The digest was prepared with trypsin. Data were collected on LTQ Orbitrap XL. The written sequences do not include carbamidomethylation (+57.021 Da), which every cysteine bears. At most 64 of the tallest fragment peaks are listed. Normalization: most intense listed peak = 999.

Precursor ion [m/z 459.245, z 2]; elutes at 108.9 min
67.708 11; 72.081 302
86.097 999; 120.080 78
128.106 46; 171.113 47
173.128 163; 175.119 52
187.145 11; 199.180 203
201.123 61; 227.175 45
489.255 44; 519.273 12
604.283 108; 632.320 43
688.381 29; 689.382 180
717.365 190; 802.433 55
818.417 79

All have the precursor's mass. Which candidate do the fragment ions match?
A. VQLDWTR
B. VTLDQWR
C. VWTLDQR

Select B (VTLDQWR).

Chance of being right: 99%
Marked peaks: [(72.081, "Imm-V"), (86.097, "Imm-L/I"), (173.128, "a2"), (175.119, "y1"), (201.123, "b2"), (489.255, "y3"), (604.283, "y4"), (717.365, "y5"), (818.417, "y6")]